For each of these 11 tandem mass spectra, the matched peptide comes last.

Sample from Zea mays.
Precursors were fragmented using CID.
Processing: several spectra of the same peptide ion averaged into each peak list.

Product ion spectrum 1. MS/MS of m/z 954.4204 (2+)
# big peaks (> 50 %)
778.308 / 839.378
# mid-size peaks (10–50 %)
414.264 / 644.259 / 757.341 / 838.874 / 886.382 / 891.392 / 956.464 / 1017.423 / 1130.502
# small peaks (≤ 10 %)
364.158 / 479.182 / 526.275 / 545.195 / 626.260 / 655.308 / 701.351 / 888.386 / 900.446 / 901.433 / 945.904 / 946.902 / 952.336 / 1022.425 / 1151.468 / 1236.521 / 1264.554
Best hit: AC(cam)PTDVLEMIPW(ox)DGC(cam)K [confident]
Theoretical neutral mass: 1906.8263 Da
Order not shown by the fragments: A1-C2, P3-D5, P11-W12, G14-K16
Peak annotations: [(778.308, "y_6"), (839.378, "y_14++ isotope"), (838.874, "y_14++"), (644.259, "b_6"), (891.392, "y_7"), (757.341, "b_7"), (1130.502, "b_10"), (1017.423, "b_9"), (886.382, "b_8"), (1264.554, "y_10"), (1022.425, "y_8"), (1151.468, "y_9"), (545.195, "b_5"), (479.182, "y_4"), (526.275, "int PTDVL"), (945.904, "p-NH3++"), (364.158, "y_3")]

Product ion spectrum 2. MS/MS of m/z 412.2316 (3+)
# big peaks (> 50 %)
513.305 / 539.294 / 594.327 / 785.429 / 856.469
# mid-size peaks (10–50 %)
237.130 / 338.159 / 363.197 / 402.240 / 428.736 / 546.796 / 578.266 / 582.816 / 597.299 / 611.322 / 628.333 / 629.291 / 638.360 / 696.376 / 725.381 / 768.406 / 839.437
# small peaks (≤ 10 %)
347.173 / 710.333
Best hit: AAVHAFVHNLR [confident]
Theoretical neutral mass: 1233.6731 Da
Order not shown by the fragments: V3-H4, N9-R11
Peak annotations: [(785.429, "y_6"), (856.469, "y_7"), (539.294, "y_4"), (402.240, "y_3"), (638.360, "y_5"), (428.736, "y_7++"), (839.437, "y_7-NH3"), (546.796, "y_9++"), (768.406, "y_6-NH3"), (597.299, "b_6"), (237.130, "int VH"), (696.376, "b_7")]

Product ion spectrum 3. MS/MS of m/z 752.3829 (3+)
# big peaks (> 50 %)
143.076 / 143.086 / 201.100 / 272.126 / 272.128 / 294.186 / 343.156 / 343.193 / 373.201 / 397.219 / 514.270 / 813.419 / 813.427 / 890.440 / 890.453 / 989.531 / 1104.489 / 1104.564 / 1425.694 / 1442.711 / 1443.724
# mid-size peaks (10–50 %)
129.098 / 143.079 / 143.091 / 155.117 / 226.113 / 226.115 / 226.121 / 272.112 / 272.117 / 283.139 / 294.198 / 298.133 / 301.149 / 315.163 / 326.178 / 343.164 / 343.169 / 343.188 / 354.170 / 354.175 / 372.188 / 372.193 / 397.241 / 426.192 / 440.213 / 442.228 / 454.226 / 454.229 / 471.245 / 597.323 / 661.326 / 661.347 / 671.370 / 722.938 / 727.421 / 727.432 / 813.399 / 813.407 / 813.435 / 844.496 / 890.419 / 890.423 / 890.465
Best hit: AAEAVGDKAPQIDVTQFGYFK [confident]
Theoretical neutral mass: 2254.1270 Da
Order not shown by the fragments: G6-A9, P10-I12, T15-Q16, G18-Y19, F20-K21
Peak annotations: [(272.126, "b_3"), (890.440, "y_7"), (294.186, "y_2"), (514.270, "y_4"), (989.531, "y_8"), (1104.564, "y_9"), (1425.694, "y_12-NH3"), (1442.711, "y_12"), (1443.724, "y_12 isotope"), (143.079, "b_2"), (301.149, "int GDK"), (315.163, "a_4"), (343.164, "b_4"), (372.188, "int GDKA"), (440.213, "y_3-NH3"), (442.228, "b_5"), (454.229, "int PQID"), (661.326, "y_5"), (813.407, "b_9")]

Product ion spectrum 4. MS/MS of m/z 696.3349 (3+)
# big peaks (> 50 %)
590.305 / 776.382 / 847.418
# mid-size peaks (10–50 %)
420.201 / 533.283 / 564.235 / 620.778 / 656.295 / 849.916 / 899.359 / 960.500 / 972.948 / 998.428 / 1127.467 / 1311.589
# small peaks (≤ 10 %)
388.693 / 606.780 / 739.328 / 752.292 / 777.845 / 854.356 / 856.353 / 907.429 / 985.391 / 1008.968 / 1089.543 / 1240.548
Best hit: AAMDPHEFVELAWGLADSK [confident]
Theoretical neutral mass: 2085.9830 Da
Order not shown by the fragments: P5-E7, A16-K19
Peak annotations: [(776.382, "y_7"), (590.305, "y_6"), (847.418, "y_8"), (1127.467, "b_10"), (564.235, "b_10++"), (620.778, "b_11++"), (972.948, "y_17++"), (960.500, "y_9"), (533.283, "y_5"), (849.916, "y_15++"), (998.428, "b_9"), (899.359, "b_8"), (1311.589, "b_12"), (656.295, "b_12++"), (420.201, "y_4"), (739.328, "int PHEFVE"), (388.693, "y_7++"), (1089.543, "y_10"), (1240.548, "b_11"), (907.429, "y_16++"), (752.292, "b_7"), (777.845, "b_14++")]

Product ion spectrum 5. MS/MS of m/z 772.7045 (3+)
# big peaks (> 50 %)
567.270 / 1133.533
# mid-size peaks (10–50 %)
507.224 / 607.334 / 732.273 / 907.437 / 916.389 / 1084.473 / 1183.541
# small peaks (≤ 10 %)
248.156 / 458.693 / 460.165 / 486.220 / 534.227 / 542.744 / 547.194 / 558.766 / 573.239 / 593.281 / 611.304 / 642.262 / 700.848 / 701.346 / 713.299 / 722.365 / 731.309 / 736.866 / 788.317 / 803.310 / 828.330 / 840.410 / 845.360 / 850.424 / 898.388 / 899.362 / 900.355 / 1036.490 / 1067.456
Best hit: AISDDASANAPAVPEGQDPYVTK [confident]
Theoretical neutral mass: 2315.0917 Da
Order not shown by the fragments: A1-A6, S7-A8, P11-A12, P19-V21, T22-K23
Peak annotations: [(567.270, "y_10++"), (1133.533, "y_10"), (607.334, "y_5"), (916.389, "b_10"), (1084.473, "b_12"), (907.437, "y_8"), (1183.541, "b_13"), (701.346, "y_13++ isotope"), (845.360, "b_9"), (248.156, "y_2"), (700.848, "y_13++"), (642.262, "b_7-H2O"), (731.309, "b_8"), (722.365, "y_6"), (850.424, "y_7"), (898.388, "b_10-H2O"), (1036.490, "y_9"), (1067.456, "b_12-NH3"), (899.362, "b_10-NH3"), (713.299, "b_8-H2O"), (828.330, "b_9-NH3"), (573.239, "b_6"), (558.766, "y_10-NH3++")]

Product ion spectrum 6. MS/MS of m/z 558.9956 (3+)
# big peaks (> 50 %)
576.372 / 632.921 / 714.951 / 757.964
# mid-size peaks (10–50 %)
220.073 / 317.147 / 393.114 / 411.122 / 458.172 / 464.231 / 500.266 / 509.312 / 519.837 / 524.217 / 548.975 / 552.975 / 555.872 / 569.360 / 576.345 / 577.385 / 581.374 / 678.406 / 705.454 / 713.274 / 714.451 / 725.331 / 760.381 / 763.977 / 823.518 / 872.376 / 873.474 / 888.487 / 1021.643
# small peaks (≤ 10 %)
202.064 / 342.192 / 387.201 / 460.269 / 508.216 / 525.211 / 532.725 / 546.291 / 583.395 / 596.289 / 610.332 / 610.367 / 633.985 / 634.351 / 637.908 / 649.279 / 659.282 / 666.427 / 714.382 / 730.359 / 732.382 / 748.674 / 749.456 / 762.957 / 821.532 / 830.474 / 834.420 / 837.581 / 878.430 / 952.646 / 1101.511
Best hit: C(cam)SYLLSLLRPAILR [fairly confident]
Theoretical neutral mass: 1673.9651 Da
Order not shown by the fragments: S6-R9, P10-R14
Peak annotations: [(632.921, "y_11++"), (757.964, "y_13++"), (576.372, "y_10++"), (714.451, "y_12++"), (519.837, "y_9++"), (220.073, "a_2"), (393.114, "b_3-H2O"), (552.975, "p-H2O+++"), (569.360, "y_5"), (1021.643, "y_9-NH3"), (411.122, "b_3"), (524.217, "b_4"), (705.454, "y_12-H2O++"), (749.456, "y_13-NH3++"), (821.532, "y_7-NH3")]

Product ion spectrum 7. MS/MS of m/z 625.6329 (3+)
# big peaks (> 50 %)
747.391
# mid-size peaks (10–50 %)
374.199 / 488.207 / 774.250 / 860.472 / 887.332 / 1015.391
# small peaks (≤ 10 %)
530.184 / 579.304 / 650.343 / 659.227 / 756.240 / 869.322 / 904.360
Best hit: DPDMAEDLQIPAGFDLK [confident]
Theoretical neutral mass: 1873.8768 Da
Order not shown by the fragments: D1-A5, G13-K17
Peak annotations: [(747.391, "y_7"), (774.250, "b_7"), (887.332, "b_8"), (1015.391, "b_9"), (374.199, "y_7++"), (488.207, "int PAGFD"), (860.472, "y_8"), (650.343, "y_6"), (659.227, "b_6"), (579.304, "y_5"), (530.184, "b_5"), (756.240, "b_7-H2O"), (869.322, "b_8-H2O")]

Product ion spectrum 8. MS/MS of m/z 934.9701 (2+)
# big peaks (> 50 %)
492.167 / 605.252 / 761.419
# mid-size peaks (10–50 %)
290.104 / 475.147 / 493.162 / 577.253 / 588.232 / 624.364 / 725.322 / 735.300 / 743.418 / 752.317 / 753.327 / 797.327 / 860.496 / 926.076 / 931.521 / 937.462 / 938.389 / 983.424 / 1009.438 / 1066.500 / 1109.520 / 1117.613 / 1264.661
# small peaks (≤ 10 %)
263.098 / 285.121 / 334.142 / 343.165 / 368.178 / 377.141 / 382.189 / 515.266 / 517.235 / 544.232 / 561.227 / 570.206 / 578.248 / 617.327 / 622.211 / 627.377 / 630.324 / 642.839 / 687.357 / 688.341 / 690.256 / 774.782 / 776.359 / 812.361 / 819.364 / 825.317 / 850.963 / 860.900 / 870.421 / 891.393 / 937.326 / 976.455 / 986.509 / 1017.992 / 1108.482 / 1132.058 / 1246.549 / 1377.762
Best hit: DFNDIFWAVHPGGPAIL [confident]
Theoretical neutral mass: 1867.9257 Da
Order not shown by the fragments: D1-F2, P11-L17
Peak annotations: [(492.167, "b_4"), (761.419, "y_8"), (605.252, "b_5"), (931.521, "y_10"), (624.364, "y_7"), (1264.661, "y_12"), (1117.613, "y_11"), (577.253, "a_5"), (475.147, "b_4-NH3"), (735.300, "b_6-NH3"), (588.232, "b_5-NH3"), (752.317, "b_6"), (1009.438, "b_8"), (938.389, "b_7"), (860.496, "y_9"), (493.162, "b_4 isotope"), (1377.762, "y_13"), (860.900, "b_16-NH3++"), (1108.482, "b_9"), (578.248, "a_5 isotope"), (263.098, "b_2"), (377.141, "b_3")]

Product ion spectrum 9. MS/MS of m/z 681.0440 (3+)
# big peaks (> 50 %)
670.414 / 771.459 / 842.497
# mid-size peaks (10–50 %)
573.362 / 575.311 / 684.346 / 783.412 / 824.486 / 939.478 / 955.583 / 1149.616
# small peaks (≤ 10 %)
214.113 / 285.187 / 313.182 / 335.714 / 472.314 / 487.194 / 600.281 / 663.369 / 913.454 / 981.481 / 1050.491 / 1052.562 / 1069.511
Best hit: AAAVIEEVESSLATPTALLR [confident]
Theoretical neutral mass: 2040.1103 Da
Order not shown by the fragments: I5-E7, E9-S11, A17-R20
Peak annotations: [(670.414, "y_6"), (842.497, "y_8"), (771.459, "y_7"), (684.346, "b_7"), (573.362, "y_5"), (783.412, "b_8"), (824.486, "y_8-H2O"), (955.583, "y_9"), (313.182, "b_4"), (335.714, "y_6++"), (472.314, "y_4"), (285.187, "a_4"), (214.113, "b_3"), (981.481, "b_10-H2O"), (487.194, "int EEVE")]

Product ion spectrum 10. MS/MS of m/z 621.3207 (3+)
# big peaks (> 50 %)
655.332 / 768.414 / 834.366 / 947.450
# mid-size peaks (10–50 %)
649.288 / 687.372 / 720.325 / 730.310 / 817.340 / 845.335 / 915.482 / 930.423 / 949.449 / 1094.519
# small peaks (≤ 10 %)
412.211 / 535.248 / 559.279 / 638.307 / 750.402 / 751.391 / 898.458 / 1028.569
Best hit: DLKPSNLFLNANC(cam)DLK [fairly confident]
Theoretical neutral mass: 1860.9404 Da
Order not shown by the fragments: D1-N6, C13-K16
Peak annotations: [(834.366, "y_7"), (768.414, "b_7"), (655.332, "b_6"), (947.450, "y_8"), (915.482, "b_8"), (720.325, "y_6"), (649.288, "y_5"), (817.340, "y_7-NH3"), (930.423, "y_8-NH3"), (1094.519, "y_9"), (638.307, "b_6-NH3"), (898.458, "b_8-NH3"), (535.248, "y_4"), (751.391, "b_7-NH3"), (1028.569, "b_9"), (750.402, "b_7-H2O"), (559.279, "int PSNLF"), (412.211, "int PSNL")]

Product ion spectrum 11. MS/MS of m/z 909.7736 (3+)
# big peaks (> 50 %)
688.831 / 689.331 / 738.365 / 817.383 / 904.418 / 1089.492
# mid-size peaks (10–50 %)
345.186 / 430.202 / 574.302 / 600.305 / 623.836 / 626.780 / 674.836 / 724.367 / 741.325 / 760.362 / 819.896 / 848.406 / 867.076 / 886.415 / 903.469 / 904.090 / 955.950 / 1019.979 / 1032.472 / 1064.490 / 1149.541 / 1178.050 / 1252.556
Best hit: AGPFGGIFRPDNFVYGQSGAGNNWAK [fairly confident]
Theoretical neutral mass: 2726.2990 Da
Order not shown by the fragments: A1-G2, P3-F4, G6-I7, F8-R9, P10-F13, G21-K26
Peak annotations: [(904.418, "y_9"), (738.365, "b_14++"), (817.383, "y_8"), (689.331, "y_6"), (1089.492, "y_11"), (688.831, "b_13++"), (819.896, "b_15++"), (626.780, "y_12++"), (904.090, "p-NH3+++"), (867.076, "y_24+++"), (1252.556, "y_12"), (955.950, "b_18++"), (1178.050, "y_22++"), (1032.472, "y_10"), (848.406, "b_16++"), (903.469, "b_9"), (1064.490, "y_19++"), (600.305, "b_7"), (760.362, "y_7"), (1019.979, "b_20++"), (1149.541, "y_21++"), (430.202, "b_5")]